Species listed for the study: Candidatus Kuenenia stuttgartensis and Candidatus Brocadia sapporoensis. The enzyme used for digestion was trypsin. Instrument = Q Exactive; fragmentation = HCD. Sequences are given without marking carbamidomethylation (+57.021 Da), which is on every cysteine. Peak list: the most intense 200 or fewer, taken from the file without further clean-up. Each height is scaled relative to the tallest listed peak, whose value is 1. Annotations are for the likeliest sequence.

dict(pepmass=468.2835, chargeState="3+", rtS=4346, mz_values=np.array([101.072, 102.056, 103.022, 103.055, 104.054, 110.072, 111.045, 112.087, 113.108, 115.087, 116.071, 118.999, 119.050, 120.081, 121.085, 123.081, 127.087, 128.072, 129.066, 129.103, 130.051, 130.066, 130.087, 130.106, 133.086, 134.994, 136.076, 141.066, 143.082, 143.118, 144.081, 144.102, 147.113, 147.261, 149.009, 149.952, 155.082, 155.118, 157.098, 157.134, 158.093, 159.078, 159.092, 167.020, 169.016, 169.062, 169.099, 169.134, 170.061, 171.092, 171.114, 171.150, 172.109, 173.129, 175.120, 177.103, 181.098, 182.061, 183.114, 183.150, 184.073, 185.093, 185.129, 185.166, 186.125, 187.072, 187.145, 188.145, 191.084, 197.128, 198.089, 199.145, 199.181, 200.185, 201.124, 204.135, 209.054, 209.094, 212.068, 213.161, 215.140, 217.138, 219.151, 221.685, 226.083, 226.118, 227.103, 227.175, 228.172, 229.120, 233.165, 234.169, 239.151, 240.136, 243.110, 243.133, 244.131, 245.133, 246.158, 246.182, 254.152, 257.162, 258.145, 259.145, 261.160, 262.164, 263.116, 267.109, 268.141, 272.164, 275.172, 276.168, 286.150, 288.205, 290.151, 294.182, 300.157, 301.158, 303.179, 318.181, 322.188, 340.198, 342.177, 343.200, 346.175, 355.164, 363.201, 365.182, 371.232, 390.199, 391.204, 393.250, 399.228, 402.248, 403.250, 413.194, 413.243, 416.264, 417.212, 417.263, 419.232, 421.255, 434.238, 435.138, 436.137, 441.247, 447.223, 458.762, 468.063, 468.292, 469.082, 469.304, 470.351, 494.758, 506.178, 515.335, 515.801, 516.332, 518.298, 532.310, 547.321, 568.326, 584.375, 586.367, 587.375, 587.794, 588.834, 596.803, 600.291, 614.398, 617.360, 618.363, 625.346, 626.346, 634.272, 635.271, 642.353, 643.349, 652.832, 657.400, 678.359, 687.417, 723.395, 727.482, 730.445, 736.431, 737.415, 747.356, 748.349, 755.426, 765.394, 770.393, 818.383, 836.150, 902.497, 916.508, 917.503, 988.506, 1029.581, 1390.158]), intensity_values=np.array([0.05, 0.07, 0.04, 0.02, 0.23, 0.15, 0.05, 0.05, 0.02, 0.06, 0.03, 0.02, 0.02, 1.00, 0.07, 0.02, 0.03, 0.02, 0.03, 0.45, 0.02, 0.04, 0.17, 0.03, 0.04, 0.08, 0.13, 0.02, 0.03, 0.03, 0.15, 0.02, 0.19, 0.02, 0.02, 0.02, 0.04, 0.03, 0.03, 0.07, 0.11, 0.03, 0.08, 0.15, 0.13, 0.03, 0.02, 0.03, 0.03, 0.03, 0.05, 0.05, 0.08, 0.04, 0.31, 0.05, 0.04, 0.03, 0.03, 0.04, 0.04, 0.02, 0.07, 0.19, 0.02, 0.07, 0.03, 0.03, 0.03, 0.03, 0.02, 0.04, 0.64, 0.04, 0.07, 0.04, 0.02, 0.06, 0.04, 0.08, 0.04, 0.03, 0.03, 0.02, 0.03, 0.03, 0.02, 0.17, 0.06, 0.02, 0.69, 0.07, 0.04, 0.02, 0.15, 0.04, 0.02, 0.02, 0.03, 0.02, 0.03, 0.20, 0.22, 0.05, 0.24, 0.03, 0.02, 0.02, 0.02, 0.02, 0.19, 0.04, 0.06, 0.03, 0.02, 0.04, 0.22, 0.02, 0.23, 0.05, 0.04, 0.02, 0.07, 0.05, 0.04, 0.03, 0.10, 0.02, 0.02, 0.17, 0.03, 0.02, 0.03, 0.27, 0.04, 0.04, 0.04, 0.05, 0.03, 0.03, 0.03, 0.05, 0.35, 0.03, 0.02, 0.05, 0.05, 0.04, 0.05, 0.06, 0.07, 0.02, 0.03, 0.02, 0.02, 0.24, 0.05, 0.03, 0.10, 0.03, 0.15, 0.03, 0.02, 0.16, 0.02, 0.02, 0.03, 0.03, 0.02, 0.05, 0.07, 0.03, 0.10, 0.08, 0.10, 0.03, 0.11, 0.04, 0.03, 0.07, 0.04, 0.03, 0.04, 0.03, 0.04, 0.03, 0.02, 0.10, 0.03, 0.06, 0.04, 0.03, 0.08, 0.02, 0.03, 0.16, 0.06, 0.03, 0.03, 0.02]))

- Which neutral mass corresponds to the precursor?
  1401.829 Da, where the mass equals 3 times (m/z − 1.00728).

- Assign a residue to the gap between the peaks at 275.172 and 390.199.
  Gap 115.027: asparagine (N) with deamidation, residue mass 115.027.

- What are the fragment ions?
  120.081 → F immonium
199.181 → a2
129.103 → y1-H2O
258.145 → y2-NH3
300.157 → internal LGE
257.162 → y2-H2O
275.172 → y2
147.113 → y1
227.175 → b2
390.199 → y3
130.087 → y1-NH3
916.508 → y8
518.298 → y4
617.360 → y5
102.056 → E immonium
121.085 → F immonium 13C
917.503 → y8 13C
447.223 → internal FLGE
318.181 → internal FLG
101.072 → Q immonium
343.200 → internal VKN[Deamidated]
458.762 → y8²⁺
413.243 → internal LGEI
730.445 → y6
200.185 → a2 13C
1029.581 → y9
588.834 → y10²⁺
618.363 → y5 13C
391.204 → y3 13C
301.158 → internal LGE 13C

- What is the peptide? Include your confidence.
  ILFLGEIVKN[Deamidated]QK (99%)

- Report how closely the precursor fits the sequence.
  Error in ppm: +3.9 (calculated m/z 468.2817).

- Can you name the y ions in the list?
  y1, y2, y3, y4, y5, y6, y8, y9 and y10.